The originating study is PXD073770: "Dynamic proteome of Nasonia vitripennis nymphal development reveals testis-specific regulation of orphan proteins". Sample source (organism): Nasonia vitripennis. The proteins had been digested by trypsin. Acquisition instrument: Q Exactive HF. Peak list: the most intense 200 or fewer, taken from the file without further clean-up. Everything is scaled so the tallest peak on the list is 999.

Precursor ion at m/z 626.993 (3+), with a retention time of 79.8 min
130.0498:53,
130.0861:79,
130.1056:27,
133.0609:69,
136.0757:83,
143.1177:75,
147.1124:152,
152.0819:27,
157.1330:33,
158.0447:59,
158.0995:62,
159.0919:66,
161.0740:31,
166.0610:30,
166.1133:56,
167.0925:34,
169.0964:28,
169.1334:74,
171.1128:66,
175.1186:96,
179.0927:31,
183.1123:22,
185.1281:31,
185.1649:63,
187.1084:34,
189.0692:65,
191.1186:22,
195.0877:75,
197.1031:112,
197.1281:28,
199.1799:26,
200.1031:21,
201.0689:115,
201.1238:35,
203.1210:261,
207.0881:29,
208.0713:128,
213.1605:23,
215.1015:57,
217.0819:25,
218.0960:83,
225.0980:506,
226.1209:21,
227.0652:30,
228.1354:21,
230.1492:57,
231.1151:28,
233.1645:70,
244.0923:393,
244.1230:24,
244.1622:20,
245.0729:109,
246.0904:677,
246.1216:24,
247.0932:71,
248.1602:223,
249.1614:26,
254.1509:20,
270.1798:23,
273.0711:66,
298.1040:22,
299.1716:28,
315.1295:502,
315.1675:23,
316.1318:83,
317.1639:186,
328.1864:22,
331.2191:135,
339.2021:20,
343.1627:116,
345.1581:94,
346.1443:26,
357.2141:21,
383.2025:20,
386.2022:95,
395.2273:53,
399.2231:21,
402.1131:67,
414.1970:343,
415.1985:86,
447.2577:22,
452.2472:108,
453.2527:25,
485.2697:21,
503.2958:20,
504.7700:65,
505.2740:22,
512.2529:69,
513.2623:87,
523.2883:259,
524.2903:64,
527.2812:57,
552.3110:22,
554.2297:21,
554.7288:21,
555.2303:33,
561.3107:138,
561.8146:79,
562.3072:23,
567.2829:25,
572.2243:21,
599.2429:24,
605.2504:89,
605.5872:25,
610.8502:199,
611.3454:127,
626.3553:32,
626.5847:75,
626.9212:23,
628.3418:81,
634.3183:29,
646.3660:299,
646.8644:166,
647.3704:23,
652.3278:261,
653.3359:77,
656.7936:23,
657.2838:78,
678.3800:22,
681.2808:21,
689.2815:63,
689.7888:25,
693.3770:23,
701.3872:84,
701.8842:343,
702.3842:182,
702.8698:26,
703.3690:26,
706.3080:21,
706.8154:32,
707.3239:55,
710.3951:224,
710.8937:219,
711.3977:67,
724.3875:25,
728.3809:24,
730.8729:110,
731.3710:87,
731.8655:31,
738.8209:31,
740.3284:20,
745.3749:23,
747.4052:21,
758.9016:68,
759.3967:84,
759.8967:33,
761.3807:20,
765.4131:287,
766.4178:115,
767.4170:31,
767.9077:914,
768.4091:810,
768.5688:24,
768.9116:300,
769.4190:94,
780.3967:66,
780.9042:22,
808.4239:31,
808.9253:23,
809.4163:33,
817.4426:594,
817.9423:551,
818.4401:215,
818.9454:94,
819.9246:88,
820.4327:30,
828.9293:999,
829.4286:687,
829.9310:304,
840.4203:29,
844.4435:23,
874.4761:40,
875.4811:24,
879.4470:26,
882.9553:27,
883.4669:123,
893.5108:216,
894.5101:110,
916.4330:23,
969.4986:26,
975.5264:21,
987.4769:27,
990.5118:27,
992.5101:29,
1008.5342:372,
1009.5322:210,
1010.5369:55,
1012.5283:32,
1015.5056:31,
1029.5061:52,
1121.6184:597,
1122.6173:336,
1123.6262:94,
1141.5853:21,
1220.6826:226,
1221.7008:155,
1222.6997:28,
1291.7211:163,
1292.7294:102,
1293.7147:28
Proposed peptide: GGMVDQAVLDKLEAGFTK
Posterior probability: 99%
Modifications: none; Formula: C82H135N21O27S; Share of listed intensity explained: 65%; Bond coverage: 16 of 17; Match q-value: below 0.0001
Fragment ions: 147.11: y1; 248.16: y2; 395.23: y3; 452.25: y4; 523.29: y5; 652.33: y6; 765.41: y7; 893.51: y8; 447.26: y8²⁺; 1008.53: y9; 504.77: y9²⁺; 1121.62: y10; 561.31: y10²⁺; 1220.68: y11; 610.85: y11²⁺; 1291.72: y12; 646.37: y12²⁺; 710.40: y13²⁺; 767.91: y14²⁺; 817.44: y15²⁺; 882.96: y16²⁺; 246.09: b3; 345.16: b4; 130.09: y1-NH3; 230.15: y2-H2O; 634.32: y6-H2O; 747.41: y7-H2O; 552.31: y10-H2O²⁺; 701.39: y13-H2O²⁺; 701.88: y13-NH3²⁺; 758.90: y14-H2O²⁺; 759.40: y14-NH3²⁺; 218.10: a3; 317.16: a4; 143.12: AV-CO internal; 161.07: GM-CO internal; 171.11: AV internal; 185.16: VL-CO internal; 187.11: VD-CO internal; 189.07: GM internal; 200.10: QA internal; 203.12: MV-CO internal; 213.16: VL internal; 215.10: VD internal; 231.12: MV internal; 244.09: DQ internal; 299.17: QAV internal; 315.13: DQA internal; 328.19: VLD internal; 343.16: VDQ internal; 346.14: MVD internal; 357.21: LDK internal; 399.22: AVLD internal; 414.20: VDQA internal; 247.09: b3 13C; 249.16: y2 13C; 316.13: DQA internal 13C; 415.20: VDQA internal 13C; 453.25: y4 13C; 505.27: y9²⁺ 13C; 524.29: y5 13C; 561.81: y10²⁺ 13C; 646.86: y12²⁺ 13C; 647.37: y12²⁺ 13C2; 653.34: y6 13C; 702.38: y13-NH3²⁺ 13C; 710.89: y13²⁺ 13C; 711.40: y13²⁺ 13C2; 759.90: y14-NH3²⁺ 13C; 766.42: y7 13C; 767.42: y7 13C2; 768.41: y14²⁺ 13C; 768.91: y14²⁺ 13C2; 769.42: y14²⁺ 13C3; 817.94: y15²⁺ 13C; 818.44: y15²⁺ 13C2; 818.95: y15²⁺ 13C3; 894.51: y8 13C; 1009.53: y9 13C; 1010.54: y9 13C2; 1122.62: y10 13C; 1123.63: y10 13C2; 1292.73: y12 13C